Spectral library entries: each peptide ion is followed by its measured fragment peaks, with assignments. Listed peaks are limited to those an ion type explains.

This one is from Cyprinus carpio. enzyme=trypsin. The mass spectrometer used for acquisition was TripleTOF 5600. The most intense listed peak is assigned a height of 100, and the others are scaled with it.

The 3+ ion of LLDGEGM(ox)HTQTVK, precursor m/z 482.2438
<peaks>
* 102.05 (19.2) = imm. E
* 129.10 (73.6) = y1-H2O
* 130.08 (28.8) = y1-NH3
* 199.18 (80.8) = a2
* 227.17 (71.1) = b2
* 246.18 (28.8) = y2
* 552.26 (46.1) = y10++
* 576.35 (48.1) = y5
* 601.27 (15.9) = y11-NH3++
* 666.32 (61.5) = y12++
* 713.39 (55.8) = y6
* 853.45 (19.2) = y8-CH4SO
* 917.45 (19.2) = y8
* 1218.53 (100.0) = y11
</peaks>
Confidence in the match: 99%

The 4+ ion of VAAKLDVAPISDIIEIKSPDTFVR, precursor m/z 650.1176
<peaks>
* 120.08 (17.9) = imm. F
* 143.12 (10.9) = a2
* 214.15 (10.9) = a3
* 243.13 (14.2) = internal-IE
* 413.20 (28.6) = internal-PISD
* 429.23 (17.5) = internal-ISDI
* 522.30 (39.3) = y4
* 526.28 (17.7) = internal-PISDI
* 598.35 (31.9) = b6
* 610.67 (14.4) = y16+++
* 652.87 (17.5) = y11++
* 697.43 (40.2) = b7
* 734.38 (69.0) = y6
* 740.47 (14.0) = a8
* 768.46 (65.9) = b8
* 810.43 (58.8) = y14++
* 821.41 (100.0) = y7
* 915.50 (73.0) = y16++
* 932.48 (10.5) = y8-NH3
* 949.49 (98.1) = y8
* 1062.59 (64.7) = y9
* 1173.61 (7.5) = y10-H2O
* 1191.64 (43.8) = y10
* 1293.74 (7.0) = b13
* 1417.81 (14.0) = y12
</peaks>
Confidence in the match: 99%

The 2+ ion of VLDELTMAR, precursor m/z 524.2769
<peaks>
* 175.12 (15.9) = y1
* 185.17 (11.7) = a2
* 229.13 (6.4) = y2-NH3
* 377.20 (6.6) = y3
* 478.24 (21.5) = y4
* 591.33 (28.3) = y5
* 653.34 (6.4) = b6-H2O
* 720.38 (24.4) = y6
* 817.40 (8.2) = y7-H2O
* 835.40 (100.0) = y7
* 948.49 (6.4) = y8
</peaks>
Confidence in the match: 99%

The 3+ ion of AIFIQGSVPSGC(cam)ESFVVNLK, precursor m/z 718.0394
<peaks>
* 120.08 (61.0) = imm. F
* 157.13 (30.8) = a2
* 185.13 (18.5) = b2
* 233.17 (47.5) = internal-IF-CO
* 260.20 (29.8) = y2
* 261.16 (21.4) = internal-IF
* 332.19 (93.9) = b3
* 357.21 (21.4) = y3-NH3
* 374.24 (82.7) = y3
* 445.28 (35.6) = b4
* 456.27 (17.2) = y4-NH3
* 473.31 (91.4) = y4
* 531.19 (30.8) = internal-PSGC(cam)E
* 572.38 (77.6) = y5
* 668.83 (59.9) = y12++
* 699.37 (25.9) = b7-H2O
* 798.46 (70.5) = b8-H2O
* 806.48 (100.0) = y7
* 917.50 (17.2) = y8-H2O
* 935.53 (47.3) = y8
* 1095.55 (18.8) = y9
* 1152.58 (81.5) = y10
* 1199.59 (8.4) = b12-H2O
* 1239.61 (73.2) = y11
* 1318.63 (30.1) = y12-H2O
* 1336.65 (90.4) = y12
</peaks>
Confidence in the match: 99%